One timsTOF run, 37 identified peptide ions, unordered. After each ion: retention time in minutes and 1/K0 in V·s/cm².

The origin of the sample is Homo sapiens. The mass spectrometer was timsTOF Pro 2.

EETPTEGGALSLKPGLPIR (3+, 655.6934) RT 69.1 min; 1/K0 = 0.991
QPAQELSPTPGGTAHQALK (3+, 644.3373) RT 41.4 min; 1/K0 = 0.989
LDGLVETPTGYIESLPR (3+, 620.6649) RT 84.3 min; 1/K0 = 0.895
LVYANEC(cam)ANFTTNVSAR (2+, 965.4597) RT 108.2 min; 1/K0 = 1.176
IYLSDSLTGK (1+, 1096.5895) RT 54.1 min; 1/K0 = 1.194
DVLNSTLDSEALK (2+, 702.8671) RT 68.1 min; 1/K0 = 1.005
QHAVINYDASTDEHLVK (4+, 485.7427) RT 47.8 min; 1/K0 = 0.837
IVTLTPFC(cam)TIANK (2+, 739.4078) RT 76.3 min; 1/K0 = 1.007
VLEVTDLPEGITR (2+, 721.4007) RT 73.4 min; 1/K0 = 1.042
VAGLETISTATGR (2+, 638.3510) RT 56.2 min; 1/K0 = 0.960
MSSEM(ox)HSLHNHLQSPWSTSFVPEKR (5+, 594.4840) RT 53.4 min; 1/K0 = 0.918
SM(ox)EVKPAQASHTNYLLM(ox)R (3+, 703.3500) RT 41.2 min; 1/K0 = 1.026
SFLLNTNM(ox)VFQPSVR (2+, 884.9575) RT 80.7 min; 1/K0 = 1.093
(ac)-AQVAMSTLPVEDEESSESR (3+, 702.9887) RT 77.9 min; 1/K0 = 0.982
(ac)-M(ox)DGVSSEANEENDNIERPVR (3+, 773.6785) RT 50.7 min; 1/K0 = 0.999
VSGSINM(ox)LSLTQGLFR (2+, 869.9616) RT 83.2 min; 1/K0 = 1.110
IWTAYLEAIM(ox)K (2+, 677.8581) RT 80.4 min; 1/K0 = 0.972
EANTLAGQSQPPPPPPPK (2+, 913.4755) RT 43.4 min; 1/K0 = 1.109
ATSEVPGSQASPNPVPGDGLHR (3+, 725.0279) RT 48.9 min; 1/K0 = 0.969
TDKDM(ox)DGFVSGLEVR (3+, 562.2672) RT 58.3 min; 1/K0 = 0.852
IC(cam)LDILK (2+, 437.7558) RT 69.1 min; 1/K0 = 0.851
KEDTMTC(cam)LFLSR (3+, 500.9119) RT 62.6 min; 1/K0 = 0.813
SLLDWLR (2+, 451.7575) RT 89.2 min; 1/K0 = 0.831
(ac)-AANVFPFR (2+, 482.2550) RT 82.8 min; 1/K0 = 0.831
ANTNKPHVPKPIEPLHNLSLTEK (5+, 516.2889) RT 52.9 min; 1/K0 = 0.891
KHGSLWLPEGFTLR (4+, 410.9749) RT 71.7 min; 1/K0 = 0.791
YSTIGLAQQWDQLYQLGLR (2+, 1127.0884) RT 99.3 min; 1/K0 = 1.248
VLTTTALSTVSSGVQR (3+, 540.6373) RT 62.0 min; 1/K0 = 0.891
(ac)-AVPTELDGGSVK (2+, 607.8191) RT 64.0 min; 1/K0 = 0.958
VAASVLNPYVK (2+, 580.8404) RT 58.1 min; 1/K0 = 0.963
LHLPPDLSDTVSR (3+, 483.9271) RT 61.6 min; 1/K0 = 0.746
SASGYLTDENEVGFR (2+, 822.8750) RT 61.0 min; 1/K0 = 1.069
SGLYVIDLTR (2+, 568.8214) RT 74.0 min; 1/K0 = 0.923
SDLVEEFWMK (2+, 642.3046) RT 83.9 min; 1/K0 = 0.946
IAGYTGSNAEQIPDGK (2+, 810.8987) RT 48.7 min; 1/K0 = 1.064
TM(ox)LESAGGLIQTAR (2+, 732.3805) RT 57.8 min; 1/K0 = 1.032
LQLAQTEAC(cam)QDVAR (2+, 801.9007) RT 50.5 min; 1/K0 = 1.073